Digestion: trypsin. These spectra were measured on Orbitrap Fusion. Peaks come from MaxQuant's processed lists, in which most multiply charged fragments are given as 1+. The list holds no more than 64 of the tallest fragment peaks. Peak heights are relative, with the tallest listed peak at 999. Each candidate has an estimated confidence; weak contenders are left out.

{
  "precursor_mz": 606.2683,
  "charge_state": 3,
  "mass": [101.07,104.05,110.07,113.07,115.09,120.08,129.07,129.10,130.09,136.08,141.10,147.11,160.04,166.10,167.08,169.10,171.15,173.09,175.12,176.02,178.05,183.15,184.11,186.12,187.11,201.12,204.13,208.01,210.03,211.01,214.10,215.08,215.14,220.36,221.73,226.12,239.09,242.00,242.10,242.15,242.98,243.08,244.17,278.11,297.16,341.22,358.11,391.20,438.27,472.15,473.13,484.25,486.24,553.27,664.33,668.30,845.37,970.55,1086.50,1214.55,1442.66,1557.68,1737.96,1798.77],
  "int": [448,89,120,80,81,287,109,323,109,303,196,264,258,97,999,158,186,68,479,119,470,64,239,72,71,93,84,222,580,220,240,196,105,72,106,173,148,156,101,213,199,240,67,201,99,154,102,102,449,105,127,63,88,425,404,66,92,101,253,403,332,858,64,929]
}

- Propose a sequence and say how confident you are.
  QMDDLQDRFDSYQR
Conf.: 99%

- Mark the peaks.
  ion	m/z
y1	175.12
y4	553.27
y5	668.30
y7²⁺	486.24
y8	1086.50
y9	1214.55
y10²⁺	664.33
y11	1442.66
y12	1557.68
b2-H2O	242.10
b2-NH3	243.08
b3-NH3	358.11
b4-H2O	472.15
b4-NH3	473.13
a1	101.07
imm M	104.05
imm F	120.08
imm Y	136.08

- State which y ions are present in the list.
  y1, y4, y5, y7, y8, y9, y10, y11 and y12.

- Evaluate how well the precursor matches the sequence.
  The calculated value is m/z 606.2688, and the resulting error is -0.8 ppm.

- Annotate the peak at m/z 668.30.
  The signal at m/z 668.30 corresponds to y5, namely the last 5 residues (DSYQR), charge 1+.

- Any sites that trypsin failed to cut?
  It contains 1, located after R8.